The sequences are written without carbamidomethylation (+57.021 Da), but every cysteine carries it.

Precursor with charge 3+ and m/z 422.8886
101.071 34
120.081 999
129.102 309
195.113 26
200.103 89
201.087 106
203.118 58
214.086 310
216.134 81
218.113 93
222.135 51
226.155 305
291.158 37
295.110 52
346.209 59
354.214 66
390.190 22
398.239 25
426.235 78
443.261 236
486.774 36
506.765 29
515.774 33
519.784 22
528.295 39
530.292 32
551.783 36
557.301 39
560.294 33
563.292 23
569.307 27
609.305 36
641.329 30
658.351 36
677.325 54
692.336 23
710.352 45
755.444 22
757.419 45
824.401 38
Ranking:
  FM(ox)SKVTNPKQA - 0.99
Modifications: oxidation on M2 | Elemental formula: C55H91N15O17S | Matched intensity: 72% | Protein: Alpha-1-antichymotrypsin (SERPINA3, P01011) | Neutral mass: 1265.644 Da | Stretches of unproven order: S3-K4, Q10-A11
Ion assignments:
101.071 34 imm Q
120.081 999 imm F
129.102 309 ?
195.113 26 ?
200.103 89 y2-18
201.087 106 y2-17
203.118 58 ?
214.086 310 ?
216.134 81 SK internal
218.113 93 y2
222.135 51 y4^2
226.155 305 PK internal
291.158 37 ?
295.110 52 b2
346.209 59 y3
354.214 66 PKQ internal
390.190 22 ?
398.239 25 ?
426.235 78 y4-17
443.261 236 y4
486.774 36 y9^2
506.765 29 ?
515.774 33 ?
519.784 22 ?
528.295 39 y10-64^2
530.292 32 ?
551.783 36 y10-17^2
557.301 39 y5
560.294 33 y10^2
563.292 23 ?
569.307 27 ?
609.305 36 b5
641.329 30 y6-17
658.351 36 y6
677.325 54 ?
692.336 23 b6-18
710.352 45 b6
755.444 22 ?
757.419 45 y7
824.401 38 b7

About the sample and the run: Derived from Homo sapiens. Note that fragmentation was by HCD.